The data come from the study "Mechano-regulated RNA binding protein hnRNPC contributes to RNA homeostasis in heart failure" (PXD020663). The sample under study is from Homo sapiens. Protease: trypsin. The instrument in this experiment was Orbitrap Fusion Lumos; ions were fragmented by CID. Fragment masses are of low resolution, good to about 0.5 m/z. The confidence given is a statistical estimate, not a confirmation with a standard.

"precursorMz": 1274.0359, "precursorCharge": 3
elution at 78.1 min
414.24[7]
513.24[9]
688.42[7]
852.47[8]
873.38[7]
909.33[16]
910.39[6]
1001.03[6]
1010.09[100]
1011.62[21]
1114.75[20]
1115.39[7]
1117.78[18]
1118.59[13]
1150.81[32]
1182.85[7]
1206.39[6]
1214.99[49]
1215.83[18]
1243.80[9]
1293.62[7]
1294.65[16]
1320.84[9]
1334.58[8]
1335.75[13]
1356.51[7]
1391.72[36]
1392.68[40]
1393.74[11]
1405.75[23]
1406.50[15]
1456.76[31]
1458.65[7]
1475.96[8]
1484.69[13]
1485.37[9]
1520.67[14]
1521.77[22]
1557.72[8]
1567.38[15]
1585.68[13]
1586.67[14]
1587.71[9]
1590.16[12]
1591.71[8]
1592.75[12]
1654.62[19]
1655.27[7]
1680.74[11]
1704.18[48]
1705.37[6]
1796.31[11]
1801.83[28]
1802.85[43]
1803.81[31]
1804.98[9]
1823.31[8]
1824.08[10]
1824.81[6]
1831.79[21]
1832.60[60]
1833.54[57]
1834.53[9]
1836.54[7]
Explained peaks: 414.24 = y4 | 513.24 = y5 | 688.42 = b4 | 852.47 = y8 | 873.38 = b7 | 909.33 = y9 | 910.39 = y9 13C | 1114.75 = b16++ | 1182.85 = y20++ | 1214.99 = b18++ | 1293.62 = b11 | 1320.84 = y22++ | 1335.75 = y13 | 1356.51 = b21++ | 1392.68 = y14 | 1393.74 = y14 13C | 1405.75 = b22++ | 1456.76 = b12 | 1475.96 = b24-H2O++ | 1484.69 = b24++ | 1521.77 = y15 | 1557.72 = a13 or y28-H2O++ | 1585.68 = b13 | 1586.67 = b13 13C | 1590.16 = b26++ | 1592.75 = y16 | 1654.62 = b27++ | 1680.74 = y30++ | 1704.18 = b28++ | 1802.85 = y18 | 1803.81 = y18 13C | 1823.31 = b31++
Best candidate: [TMTpro]-GVNIGGAGSYIYEK[TMTpro]PLAEGPQ[Deamidated]VTGPIEVPAAR
How sure: 70%
Close rivals: another sequence or form [30%]